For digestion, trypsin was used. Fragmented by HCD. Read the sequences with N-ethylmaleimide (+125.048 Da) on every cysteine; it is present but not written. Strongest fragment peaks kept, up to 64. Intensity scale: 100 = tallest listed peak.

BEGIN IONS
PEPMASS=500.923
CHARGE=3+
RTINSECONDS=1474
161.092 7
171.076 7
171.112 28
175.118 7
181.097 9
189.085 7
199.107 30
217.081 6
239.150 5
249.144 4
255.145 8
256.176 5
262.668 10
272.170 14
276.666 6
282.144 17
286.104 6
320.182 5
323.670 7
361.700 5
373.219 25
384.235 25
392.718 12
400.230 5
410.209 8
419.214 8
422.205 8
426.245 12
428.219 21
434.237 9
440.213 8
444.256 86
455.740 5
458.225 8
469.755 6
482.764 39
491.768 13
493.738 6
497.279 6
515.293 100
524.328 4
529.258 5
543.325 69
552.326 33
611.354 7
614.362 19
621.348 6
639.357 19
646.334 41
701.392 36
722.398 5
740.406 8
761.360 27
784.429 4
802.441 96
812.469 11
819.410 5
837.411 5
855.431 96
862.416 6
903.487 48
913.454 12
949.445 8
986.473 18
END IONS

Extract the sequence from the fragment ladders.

For the precursor at m/z 500.923 in charge state 3+, the neutral mass is 1499.747 Da.

The y ions, taken from the C-terminus, build up from water plus a proton (19.018):
y1 175.118: +156.100 = R
y2 272.170: +97.052 = P
y3 373.219: +101.049 = T
y4 444.256: +71.037 = A
y5 515.293: +71.037 = A
y6 646.334: +131.041 = M
y7 761.360: +115.026 = D
y8 862.416: +101.056 = T
y9 949.445: +87.029 = S
Spacing between the final y ion and MH+: 551.31 = an unassigned stretch

b-ion series, N-terminus onward, starting at 1.007 (a proton):
b2 256.176: +255.169 = possibly R + V
b3 384.235: +128.059 = Q
b5 552.326: +168.091 = possibly A + P
b6 639.357: +87.031 = S
b7 740.406: +101.049 = T
b8 855.431: +115.025 = D
b9 986.473: +131.042 = M

Combined: <255.169>Q<168.091>STDMAATPR. These steps give only the mass of each gap.

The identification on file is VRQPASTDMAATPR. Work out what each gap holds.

255.169: VR, 255.170 by calculation
168.091: PA, 168.090 by calculation
The peptide's calculated mass is 1499.751 Da.

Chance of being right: 0.99
Fragment annotation:
mz,ion
175.118,y1
272.170,y2
373.219,y3
444.256,y4
515.293,y5
646.334,y6
323.670,y6++
761.360,y7
862.416,y8
949.445,y9
256.176,b2
384.235,b3
552.326,b5
276.666,b5++
639.357,b6
320.182,b6++
740.406,b7
855.431,b8
428.219,b8++
986.473,b9
493.738,b9++
529.258,b10++
255.145,y2-NH3
426.245,y4-H2O
497.279,y5-H2O
249.144,y5-H2O++
239.150,b2-NH3
621.348,b6-H2O
722.398,b7-H2O
361.700,b7-H2O++
419.214,b8-H2O++
524.328,a5
161.092,int. ST-CO
171.076,int. ST-H2O
171.112,int. TP-CO
181.097,int. TP-H2O
189.085,int. ST
199.107,int. TP
217.081,int. TD